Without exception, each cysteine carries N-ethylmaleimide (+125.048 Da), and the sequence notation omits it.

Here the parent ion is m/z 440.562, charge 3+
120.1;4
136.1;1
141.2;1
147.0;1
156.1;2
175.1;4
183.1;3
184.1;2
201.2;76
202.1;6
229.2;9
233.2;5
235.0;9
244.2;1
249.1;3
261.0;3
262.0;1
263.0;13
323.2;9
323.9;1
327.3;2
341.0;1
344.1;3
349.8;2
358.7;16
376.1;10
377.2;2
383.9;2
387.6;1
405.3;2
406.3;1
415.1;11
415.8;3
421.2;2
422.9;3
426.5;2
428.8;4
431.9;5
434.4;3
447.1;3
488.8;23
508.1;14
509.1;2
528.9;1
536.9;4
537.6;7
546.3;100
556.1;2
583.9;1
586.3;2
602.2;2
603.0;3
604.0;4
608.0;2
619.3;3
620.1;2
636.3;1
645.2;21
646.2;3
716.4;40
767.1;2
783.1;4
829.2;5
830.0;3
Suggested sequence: DIDFIAHSFVR
P(correct): 0.99
Elemental formula: C61H90N16O17 | Bond coverage: 8 of 10 | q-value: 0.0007 | Observed mass: 1318.664 Da
Peak assignments: [(175.1, "y1"), (421.2, "y3"), (508.1, "y4"), (645.2, "y5"), (323.2, "y5^2"), (716.4, "y6"), (358.7, "y6^2"), (829.2, "y7"), (415.1, "y7^2"), (488.8, "y8^2"), (546.3, "y9^2"), (229.2, "b2"), (344.1, "b3"), (604.0, "b5"), (201.2, "a2"), (120.1, "imm. F"), (509.1, "y4 M+1"), (646.2, "y5 M+1")]

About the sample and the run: The digesting enzyme was trypsin. MS instrument: Orbitrap Fusion Lumos | fragmentation: HCD. Fragment m/z values are accurate only to about 0.5.